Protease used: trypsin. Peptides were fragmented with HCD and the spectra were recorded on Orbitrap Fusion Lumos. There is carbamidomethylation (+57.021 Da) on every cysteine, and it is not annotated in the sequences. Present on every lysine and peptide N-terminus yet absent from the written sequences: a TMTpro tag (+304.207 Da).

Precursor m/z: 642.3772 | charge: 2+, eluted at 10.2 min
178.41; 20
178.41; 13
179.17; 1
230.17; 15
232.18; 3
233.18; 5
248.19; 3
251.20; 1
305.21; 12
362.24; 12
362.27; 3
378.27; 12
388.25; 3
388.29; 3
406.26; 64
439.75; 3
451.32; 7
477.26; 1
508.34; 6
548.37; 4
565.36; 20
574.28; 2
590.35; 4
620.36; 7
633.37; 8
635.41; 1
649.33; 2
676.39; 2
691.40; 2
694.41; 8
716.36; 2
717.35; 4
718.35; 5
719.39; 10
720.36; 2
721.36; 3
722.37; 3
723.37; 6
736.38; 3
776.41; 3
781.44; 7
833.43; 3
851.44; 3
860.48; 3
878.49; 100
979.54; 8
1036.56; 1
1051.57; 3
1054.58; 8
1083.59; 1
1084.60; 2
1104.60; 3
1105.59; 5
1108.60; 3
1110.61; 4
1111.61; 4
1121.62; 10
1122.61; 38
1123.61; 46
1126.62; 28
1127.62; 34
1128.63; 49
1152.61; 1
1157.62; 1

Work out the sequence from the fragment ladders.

In neutral form, the 2+ precursor at m/z 642.3772 has a mass of 1282.740 Da.

Reading from the C-terminal end, the y series starts at water plus a proton (19.018):
y1 451.32: +432.30 = K(+304.21)
y2 508.34: +57.02 = G
y3 565.36: +57.02 = G
y4 694.41: +129.05 = E
y5 781.44: +87.03 = S
y6 878.49: +97.05 = P
Beyond the last y ion, up to the whole peptide (MH+): 405.26 = T with the terminal +304.21

The b series goes from the N-terminus, and its starting value is a proton (1.007):
b1 406.26: +405.25 = T with the terminal +304.21
b3 590.35: +184.09 = perhaps P + S (order unknown)
b4 719.39: +129.04 = E
b5 776.41: +57.02 = G
b6 833.43: +57.02 = G
The whole peptide (MH+ - H2O) lies 432.31 above the last b ion, matching K(+304.21)

With a calculated mass of 1282.738 Da, TPSEGGK is the matched peptide.

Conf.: 99%
Peak assignments: y1 = 451.32, y2 = 508.34, y3 = 565.36, y4 = 694.41, y5 = 781.44, y6 = 878.49, y6^2 = 439.75, b1 = 406.26, b3 = 590.35, b4 = 719.39, b5 = 776.41, b6 = 833.43, y4-H2O = 676.39, y6-H2O = 860.48, a1 = 378.27, a4 = 691.40, parent-H2O^2 = 633.37, intact tag = 305.21